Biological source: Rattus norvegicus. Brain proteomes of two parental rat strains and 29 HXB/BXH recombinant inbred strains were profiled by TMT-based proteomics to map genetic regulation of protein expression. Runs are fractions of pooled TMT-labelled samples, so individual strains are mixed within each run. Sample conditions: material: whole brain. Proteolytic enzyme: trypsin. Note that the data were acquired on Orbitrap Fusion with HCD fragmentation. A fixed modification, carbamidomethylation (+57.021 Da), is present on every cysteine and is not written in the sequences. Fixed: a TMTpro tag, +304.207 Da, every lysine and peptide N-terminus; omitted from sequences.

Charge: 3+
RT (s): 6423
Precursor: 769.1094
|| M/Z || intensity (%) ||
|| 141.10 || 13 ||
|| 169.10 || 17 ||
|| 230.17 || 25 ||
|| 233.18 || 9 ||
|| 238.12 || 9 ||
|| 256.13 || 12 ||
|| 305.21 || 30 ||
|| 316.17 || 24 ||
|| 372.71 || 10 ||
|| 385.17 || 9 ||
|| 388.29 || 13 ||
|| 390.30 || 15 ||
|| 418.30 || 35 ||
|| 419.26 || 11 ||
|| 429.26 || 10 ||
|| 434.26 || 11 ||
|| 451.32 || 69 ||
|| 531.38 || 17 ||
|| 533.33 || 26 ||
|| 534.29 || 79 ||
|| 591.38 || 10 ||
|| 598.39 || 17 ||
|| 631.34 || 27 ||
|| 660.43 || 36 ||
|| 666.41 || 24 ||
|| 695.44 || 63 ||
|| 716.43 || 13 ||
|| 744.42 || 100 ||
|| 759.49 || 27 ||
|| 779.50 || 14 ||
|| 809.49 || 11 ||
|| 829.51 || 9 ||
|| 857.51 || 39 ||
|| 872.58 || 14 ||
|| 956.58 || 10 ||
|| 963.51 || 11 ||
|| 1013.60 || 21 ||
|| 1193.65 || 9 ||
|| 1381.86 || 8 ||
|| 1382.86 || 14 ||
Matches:
1. NDPLLVGVPASENPFK (almost certain)
PTMs: only the fixed ones | Chemical formula: C93[13C]14H171N21[15N]4O30 | Theoretical neutral mass: 2304.2975 Da | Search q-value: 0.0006 | Source protein: Guanine nucleotide-binding protein G(I)/G(S)/G(O) subunit gamma-7 (Gng7, P43425) | Order taken from the database: P9-E12
Peaks accounted for: {"141.10": "internal PA-28", "169.10": "internal PA", "238.12": "internal PAS-18", "256.13": "internal PAS", "305.21": "intact tag", "385.17": "internal PASE", "419.26": "b1", "451.32": "y1", "534.29": "b2", "598.39": "y2", "631.34": "b3", "695.44": "y3", "716.43": "a4", "744.42": "b4", "809.49": "y4", "829.51": "a5", "857.51": "b5", "956.58": "b6", "1013.60": "b7", "1193.65": "y8"}